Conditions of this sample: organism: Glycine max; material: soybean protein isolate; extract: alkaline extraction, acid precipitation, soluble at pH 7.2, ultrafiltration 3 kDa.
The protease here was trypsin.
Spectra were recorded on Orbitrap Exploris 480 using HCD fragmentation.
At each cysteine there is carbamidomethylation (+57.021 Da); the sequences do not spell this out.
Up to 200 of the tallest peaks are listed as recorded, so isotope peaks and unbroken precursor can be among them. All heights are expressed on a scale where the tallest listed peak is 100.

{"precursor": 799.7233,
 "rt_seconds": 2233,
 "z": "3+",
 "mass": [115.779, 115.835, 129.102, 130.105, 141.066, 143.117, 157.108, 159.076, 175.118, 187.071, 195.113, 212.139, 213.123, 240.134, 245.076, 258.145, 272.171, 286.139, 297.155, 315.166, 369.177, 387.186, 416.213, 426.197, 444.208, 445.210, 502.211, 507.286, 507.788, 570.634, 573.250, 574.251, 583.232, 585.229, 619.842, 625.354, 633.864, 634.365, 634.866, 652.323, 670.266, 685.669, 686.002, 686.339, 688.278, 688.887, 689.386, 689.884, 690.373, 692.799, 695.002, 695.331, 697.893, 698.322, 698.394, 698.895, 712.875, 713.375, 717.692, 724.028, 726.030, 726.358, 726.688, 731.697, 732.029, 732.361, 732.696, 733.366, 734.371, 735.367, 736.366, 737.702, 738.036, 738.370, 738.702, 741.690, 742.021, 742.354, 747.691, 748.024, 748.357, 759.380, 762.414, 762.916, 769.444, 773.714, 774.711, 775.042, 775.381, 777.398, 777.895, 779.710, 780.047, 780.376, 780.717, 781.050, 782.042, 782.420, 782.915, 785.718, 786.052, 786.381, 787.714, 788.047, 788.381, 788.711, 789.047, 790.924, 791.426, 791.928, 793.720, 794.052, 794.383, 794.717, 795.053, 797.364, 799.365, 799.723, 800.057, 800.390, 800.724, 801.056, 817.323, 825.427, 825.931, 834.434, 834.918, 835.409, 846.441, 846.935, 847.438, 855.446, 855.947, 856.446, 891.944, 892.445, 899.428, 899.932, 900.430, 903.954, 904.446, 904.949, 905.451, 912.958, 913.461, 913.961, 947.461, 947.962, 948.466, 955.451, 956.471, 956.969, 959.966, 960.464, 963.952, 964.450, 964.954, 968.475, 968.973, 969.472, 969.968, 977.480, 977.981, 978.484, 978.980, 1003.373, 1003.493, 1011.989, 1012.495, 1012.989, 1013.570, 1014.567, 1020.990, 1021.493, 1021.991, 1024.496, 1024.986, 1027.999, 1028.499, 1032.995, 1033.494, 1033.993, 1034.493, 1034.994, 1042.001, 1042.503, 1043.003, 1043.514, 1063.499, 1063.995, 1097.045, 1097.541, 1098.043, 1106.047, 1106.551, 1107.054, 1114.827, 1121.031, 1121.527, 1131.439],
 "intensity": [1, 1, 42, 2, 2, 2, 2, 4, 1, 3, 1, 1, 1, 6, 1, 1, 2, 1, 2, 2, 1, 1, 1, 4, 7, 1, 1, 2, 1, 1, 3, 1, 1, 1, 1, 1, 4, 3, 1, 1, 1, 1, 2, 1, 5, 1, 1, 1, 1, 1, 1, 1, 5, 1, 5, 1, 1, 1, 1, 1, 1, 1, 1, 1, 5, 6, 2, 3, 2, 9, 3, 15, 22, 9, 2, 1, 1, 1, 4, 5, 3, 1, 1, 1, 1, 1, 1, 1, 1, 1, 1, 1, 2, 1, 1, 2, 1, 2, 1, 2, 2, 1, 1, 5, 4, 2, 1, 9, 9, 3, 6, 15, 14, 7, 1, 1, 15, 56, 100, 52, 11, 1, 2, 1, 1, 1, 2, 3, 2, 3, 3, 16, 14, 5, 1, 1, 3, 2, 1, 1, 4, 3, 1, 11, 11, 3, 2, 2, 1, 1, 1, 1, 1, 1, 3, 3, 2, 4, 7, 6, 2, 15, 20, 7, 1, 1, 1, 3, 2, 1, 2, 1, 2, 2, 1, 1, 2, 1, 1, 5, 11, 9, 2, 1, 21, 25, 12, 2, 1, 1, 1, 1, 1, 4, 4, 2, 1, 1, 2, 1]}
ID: GEKEEDEGEQPRPFPFPRPR (prob. 0.99)
Modifications: none
Chemical formula: C105H157N31O34
Mass error: -1.2 ppm
Observed mass: 2396.148 Da
Residues the ladder does not order: P11-R12, P13-F14, P15-R18
What each peak is: [(800.057, "p^3+ iso1"), (799.723, "p^3+"), (800.390, "p^3+ iso2"), (1042.503, "y17^2+ iso1"), (738.036, "y18^3+ iso1"), (1042.001, "y17^2+"), (977.981, "y16^2+ iso1"), (855.446, "y14^2+"), (794.052, "p-17^3+"), (977.480, "y16^2+"), (737.702, "y18^3+"), (794.383, "p-17^3+ iso1"), (855.947, "y14^2+ iso1"), (1043.003, "y17^2+ iso2"), (912.958, "y15^2+"), (800.724, "p^3+ iso3"), (1033.494, "y17-17^2+"), (913.461, "y15^2+ iso1"), (738.370, "y18^3+ iso2"), (791.426, "y13^2+ iso1"), (790.924, "y13^2+"), (1033.993, "y17-17^2+ iso1"), (444.208, "b4"), (978.484, "y16^2+ iso2"), (794.717, "p-17^3+ iso2"), (968.973, "y16-17^2+"), (793.720, "p-18^3+"), (969.472, "y16-17^2+ iso1"), (240.134, "EK-18 internal"), (697.893, "y11^2+"), (856.446, "y14^2+ iso2"), (688.278, "b6"), (1032.995, "y17-18^2+"), (698.394, "y11^2+ iso1"), (968.475, "y16-18^2+"), (426.197, "b4-18"), (1106.551, "y18^2+ iso1"), (904.446, "y15-17^2+"), (159.076, "a2"), (1106.047, "y18^2+"), (633.864, "y10^2+"), (846.935, "y14-17^2+"), (913.961, "y15^2+ iso2"), (634.365, "y10^2+ iso1"), (791.928, "y13^2+ iso2"), (847.438, "y14-17^2+ iso1"), (573.250, "b5"), (187.071, "b2"), (904.949, "y15-17^2+ iso1"), (272.171, "y2"), (315.166, "b3"), (781.050, "y19^3+ iso1"), (1034.493, "y17-17^2+ iso2"), (1107.054, "y18^2+ iso2"), (1043.514, "y17^2+ iso3"), (507.286, "y8^2+"), (738.702, "y18^3+ iso3"), (846.441, "y14-18^2+"), (1013.570, "y8"), (297.155, "b3-18"), (817.323, "b7"), (969.968, "y16-17^2+ iso2"), (157.108, "y1-18"), (780.717, "y19^3+"), (1098.043, "y18-17^2+ iso1"), (978.980, "y16^2+ iso3"), (1097.541, "y18-17^2+"), (903.954, "y15-18^2+"), (905.451, "y15-17^2+ iso2"), (502.211, "KEED internal"), (245.076, "ED internal"), (698.895, "y11^2+ iso2"), (762.414, "y12^2+"), (258.145, "EK internal"), (445.210, "b4 iso1"), (574.251, "b5 iso1"), (689.884, "y11-17^2+ iso1"), (1063.499, "b18^2+"), (1014.567, "y8 iso1"), (1131.439, "b10"), (689.386, "y11-17^2+"), (387.186, "EKE internal"), (1063.995, "b18^2+ iso1"), (670.266, "b6-18"), (1034.994, "y17-17^2+ iso3"), (634.866, "y10^2+ iso2"), (1097.045, "y18-18^2+"), (795.053, "p-17^3+ iso3"), (769.444, "y6"), (175.118, "y1"), (416.213, "a4"), (695.331, "y17^3+ iso1"), (369.177, "EKE-18 internal"), (507.788, "y8^2+ iso1"), (692.799, "b12^2+"), (762.916, "y12^2+ iso1"), (695.002, "y17^3+"), (625.354, "y10-17^2+")]